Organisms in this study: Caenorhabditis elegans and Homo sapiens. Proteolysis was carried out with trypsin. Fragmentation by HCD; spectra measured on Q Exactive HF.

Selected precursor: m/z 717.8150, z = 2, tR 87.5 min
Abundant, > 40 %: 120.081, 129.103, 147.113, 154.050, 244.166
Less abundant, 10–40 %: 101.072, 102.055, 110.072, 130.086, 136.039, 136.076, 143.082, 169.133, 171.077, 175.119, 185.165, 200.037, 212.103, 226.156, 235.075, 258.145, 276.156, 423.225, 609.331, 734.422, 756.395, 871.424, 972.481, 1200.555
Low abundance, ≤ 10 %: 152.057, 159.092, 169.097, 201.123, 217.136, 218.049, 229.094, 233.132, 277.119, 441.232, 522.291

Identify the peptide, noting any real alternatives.
SM(ox)NNTDFSVFEK
How sure: 0.99

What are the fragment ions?
129.103  y1-H2O
147.113  y1
120.081  imm. F
423.225  y3
235.075  b2
130.086  y1-NH3
258.145  y2-H2O
102.055  imm. E
171.077  b2-CH4SO
276.156  y2
1200.555  y10
871.424  y7
756.395  y6
609.331  y5
522.291  y4

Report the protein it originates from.
Protein BFR2 (aatf-1, Q9GUM5, Caenorhabditis elegans), residues 312 to 323.